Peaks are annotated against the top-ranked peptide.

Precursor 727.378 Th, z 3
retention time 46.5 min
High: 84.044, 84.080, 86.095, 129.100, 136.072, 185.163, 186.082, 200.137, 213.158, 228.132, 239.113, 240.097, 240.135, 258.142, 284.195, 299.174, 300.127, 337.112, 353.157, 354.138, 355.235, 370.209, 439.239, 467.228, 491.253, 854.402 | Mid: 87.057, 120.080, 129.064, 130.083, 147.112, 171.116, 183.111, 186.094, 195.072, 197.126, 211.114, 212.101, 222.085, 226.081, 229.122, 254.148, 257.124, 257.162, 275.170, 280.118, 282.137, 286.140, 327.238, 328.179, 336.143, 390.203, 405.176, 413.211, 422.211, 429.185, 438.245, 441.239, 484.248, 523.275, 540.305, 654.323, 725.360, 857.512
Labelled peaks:
| m/z | ion |
|---|---|
| 147.112 | y1 |
| 275.170 | y2 |
| 390.203 | y3 |
| 491.253 | y4 |
| 654.323 | y5 |
| 725.360 | y6 |
| 854.402 | y7 |
| 213.158 | b2 |
| 284.195 | b3 |
| 355.235 | b4 |
| 129.100 | y1-H2O |
| 130.083 | y1-NH3 |
| 257.162 | y2-H2O |
| 258.142 | y2-NH3 |
| 185.163 | a2 |
| 327.238 | a4 |
| 286.140 | int(GVE) |
| 299.174 | int(AIN) |
| 370.209 | int(AAIN) |
| 84.044 | E-H2O immonium |
| 84.080 | K-NH3 immonium |
| 86.095 | L/I immonium |
| 87.057 | N immonium |
Top hit: LVAAINAVTSETGVEAYTDQK [0.99]
PTMs: none
Formula: C94H154N24O35
Calculated monoisotopic mass: 2179.1008 Da
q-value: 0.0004
Organism: Helicobacter pylori
Measured neutral mass: 2179.112 Da
Order not fixed by the main ion series: L1-V2, I5-V14

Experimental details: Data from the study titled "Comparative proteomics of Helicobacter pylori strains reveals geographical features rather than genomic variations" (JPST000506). The enzyme used for digestion was trypsin.